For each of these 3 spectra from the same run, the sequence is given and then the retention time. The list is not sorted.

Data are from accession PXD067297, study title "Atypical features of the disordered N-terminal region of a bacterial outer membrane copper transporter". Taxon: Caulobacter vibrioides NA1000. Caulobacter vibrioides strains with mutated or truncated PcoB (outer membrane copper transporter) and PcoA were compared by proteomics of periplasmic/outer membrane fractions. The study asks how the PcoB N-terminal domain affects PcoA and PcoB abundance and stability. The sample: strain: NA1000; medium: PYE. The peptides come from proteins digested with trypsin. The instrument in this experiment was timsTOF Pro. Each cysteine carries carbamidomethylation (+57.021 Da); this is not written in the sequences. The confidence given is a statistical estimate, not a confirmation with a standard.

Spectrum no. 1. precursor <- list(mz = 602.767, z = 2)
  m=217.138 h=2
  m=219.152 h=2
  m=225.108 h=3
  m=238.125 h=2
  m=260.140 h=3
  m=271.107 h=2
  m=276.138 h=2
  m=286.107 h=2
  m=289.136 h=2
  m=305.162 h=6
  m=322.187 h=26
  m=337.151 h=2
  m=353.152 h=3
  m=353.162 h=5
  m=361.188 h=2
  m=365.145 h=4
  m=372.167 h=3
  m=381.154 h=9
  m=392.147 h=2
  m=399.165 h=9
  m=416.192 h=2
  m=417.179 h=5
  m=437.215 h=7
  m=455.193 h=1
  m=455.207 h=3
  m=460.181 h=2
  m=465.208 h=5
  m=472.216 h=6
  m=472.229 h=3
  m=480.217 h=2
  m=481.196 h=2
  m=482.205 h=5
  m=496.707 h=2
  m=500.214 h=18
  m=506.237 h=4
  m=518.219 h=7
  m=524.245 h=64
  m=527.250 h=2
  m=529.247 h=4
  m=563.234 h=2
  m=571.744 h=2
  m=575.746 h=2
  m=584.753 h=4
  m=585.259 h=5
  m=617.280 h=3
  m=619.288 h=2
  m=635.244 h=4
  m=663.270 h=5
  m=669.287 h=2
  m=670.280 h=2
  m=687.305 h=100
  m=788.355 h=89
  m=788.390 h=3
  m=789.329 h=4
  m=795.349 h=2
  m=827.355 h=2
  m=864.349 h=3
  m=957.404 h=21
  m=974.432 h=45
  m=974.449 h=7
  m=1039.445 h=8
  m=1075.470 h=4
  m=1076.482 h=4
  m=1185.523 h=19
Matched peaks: 305.162 (y(2)-NH3), 322.187 (y(2)), 399.165 (b(3)-H2O), 417.179 (b(3)), 437.215 (y(3)), 500.214 (b(4)-H2O), 506.237 (y(4)-H2O), 518.219 (b(4)), 524.245 (y(4)), 529.247 (y(8)-H2O 2+), 663.270 (b(5)-H2O), 669.287 (y(5)-H2O), 670.280 (y(5)-NH3), 687.305 (y(5)), 788.355 (y(6)), 957.404 (y(7)-NH3), 974.432 (y(7)), 1075.470 (y(8)), 1076.482 (y(8) iso1)
Ranked matches:
- Q(deam)TWTYSDFR, 0.98
tR = 30.5 min

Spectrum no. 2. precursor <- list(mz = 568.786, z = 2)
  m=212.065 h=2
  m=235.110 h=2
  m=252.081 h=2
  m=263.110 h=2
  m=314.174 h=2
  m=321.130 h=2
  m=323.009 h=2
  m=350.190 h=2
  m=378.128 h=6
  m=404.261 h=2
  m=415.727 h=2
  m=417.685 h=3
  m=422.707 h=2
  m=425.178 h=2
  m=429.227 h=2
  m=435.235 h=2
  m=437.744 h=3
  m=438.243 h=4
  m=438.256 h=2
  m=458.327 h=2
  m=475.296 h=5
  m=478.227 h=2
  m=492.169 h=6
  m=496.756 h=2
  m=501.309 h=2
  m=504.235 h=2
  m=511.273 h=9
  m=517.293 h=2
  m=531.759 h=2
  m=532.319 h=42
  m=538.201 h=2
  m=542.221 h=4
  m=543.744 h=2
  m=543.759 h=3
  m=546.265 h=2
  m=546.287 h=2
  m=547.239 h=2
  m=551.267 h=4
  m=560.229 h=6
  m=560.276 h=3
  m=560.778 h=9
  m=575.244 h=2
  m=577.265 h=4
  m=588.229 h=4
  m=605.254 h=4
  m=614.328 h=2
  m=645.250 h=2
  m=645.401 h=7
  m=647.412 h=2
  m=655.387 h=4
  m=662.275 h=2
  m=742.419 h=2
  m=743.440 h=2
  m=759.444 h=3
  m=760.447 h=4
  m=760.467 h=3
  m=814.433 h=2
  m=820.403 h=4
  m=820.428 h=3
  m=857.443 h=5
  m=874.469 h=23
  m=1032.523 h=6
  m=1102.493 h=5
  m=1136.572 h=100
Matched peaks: 235.110 (a(2)), 378.128 (b(3)), 404.261 (y(3)), 429.227 (y(8)-NH3 2+), 437.744 (y(8) 2+), 475.296 (y(4)), 492.169 (b(4)), 511.273 (y(9) 2+), 532.319 (y(5)), 560.276 (prec-NH3 2+), 588.229 (b(5)-NH3), 605.254 (b(5)), 645.250 (b(6)-NH3), 645.401 (y(6)), 662.275 (b(6)), 742.419 (y(7)-NH3), 759.444 (y(7)), 857.443 (y(8)-NH3), 874.469 (y(8)), 1136.572 (prec)
Ranked matches:
- DFDNLGATKR, 0.99
tR = 17.5 min

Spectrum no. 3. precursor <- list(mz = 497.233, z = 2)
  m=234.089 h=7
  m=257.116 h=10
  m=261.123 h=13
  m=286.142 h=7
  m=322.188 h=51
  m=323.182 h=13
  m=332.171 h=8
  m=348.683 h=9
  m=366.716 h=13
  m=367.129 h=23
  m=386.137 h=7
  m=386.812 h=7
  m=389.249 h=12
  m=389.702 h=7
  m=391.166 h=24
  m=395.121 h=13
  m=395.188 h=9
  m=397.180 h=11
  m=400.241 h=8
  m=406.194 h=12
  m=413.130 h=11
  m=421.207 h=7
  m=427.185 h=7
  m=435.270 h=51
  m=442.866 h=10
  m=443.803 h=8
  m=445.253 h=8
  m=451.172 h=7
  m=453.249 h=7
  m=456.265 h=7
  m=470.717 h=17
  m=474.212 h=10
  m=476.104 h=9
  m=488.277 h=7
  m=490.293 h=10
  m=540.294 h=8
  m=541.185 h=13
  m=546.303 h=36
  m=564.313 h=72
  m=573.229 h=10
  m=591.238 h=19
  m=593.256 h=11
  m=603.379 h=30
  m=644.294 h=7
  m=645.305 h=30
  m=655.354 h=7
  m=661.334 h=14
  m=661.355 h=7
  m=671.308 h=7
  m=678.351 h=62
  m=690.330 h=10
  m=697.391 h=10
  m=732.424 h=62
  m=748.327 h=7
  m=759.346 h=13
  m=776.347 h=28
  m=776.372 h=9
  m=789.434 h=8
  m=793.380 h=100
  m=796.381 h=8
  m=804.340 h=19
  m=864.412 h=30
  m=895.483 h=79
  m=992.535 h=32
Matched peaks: 322.188 (y(2)), 413.130 (b(4)-NH3), 435.270 (y(3)), 541.185 (b(5)-H2O), 546.303 (y(4)-H2O), 564.313 (y(4)), 661.334 (y(5)-NH3), 678.351 (y(5)), 776.347 (y(6)-NH3), 793.380 (y(6)), 864.412 (y(7))
Ranked matches:
- EADNEIRF, 0.99
tR = 26.3 min